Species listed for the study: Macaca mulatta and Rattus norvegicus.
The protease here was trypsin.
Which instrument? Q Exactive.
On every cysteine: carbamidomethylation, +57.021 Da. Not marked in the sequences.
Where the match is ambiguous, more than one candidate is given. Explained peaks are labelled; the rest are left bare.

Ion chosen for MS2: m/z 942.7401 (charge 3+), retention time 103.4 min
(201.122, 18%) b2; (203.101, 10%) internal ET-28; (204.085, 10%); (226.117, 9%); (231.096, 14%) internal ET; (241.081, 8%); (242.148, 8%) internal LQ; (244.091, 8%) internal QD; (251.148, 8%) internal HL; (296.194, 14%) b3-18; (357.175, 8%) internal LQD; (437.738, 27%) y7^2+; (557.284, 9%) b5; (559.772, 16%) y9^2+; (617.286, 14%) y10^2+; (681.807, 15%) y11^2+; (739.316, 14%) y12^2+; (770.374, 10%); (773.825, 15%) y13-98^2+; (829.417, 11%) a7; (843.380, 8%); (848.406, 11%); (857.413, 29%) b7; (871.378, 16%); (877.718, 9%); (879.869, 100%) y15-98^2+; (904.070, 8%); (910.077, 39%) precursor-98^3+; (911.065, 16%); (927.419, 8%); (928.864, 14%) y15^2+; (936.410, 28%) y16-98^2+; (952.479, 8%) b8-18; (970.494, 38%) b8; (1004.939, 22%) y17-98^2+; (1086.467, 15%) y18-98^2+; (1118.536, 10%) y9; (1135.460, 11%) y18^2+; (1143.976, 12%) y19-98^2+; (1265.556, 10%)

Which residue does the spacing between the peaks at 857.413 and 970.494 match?
Gap: 113.081 | Match: leucine or isoleucine (L/I) | Residue mass: 113.084

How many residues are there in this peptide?
Number of residues: 23.

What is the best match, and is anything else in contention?
VTLQDYHLPDS(ph)DEDEDEETAIRR
Confidence: secure, 99%

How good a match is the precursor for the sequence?
The expected m/z is 942.7416, making the error -1.6 ppm.

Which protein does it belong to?
Zinc finger FYVE-type containing 19 (Zfyve19, A0A8I6GL48, Rattus norvegicus), residues 309 to 331.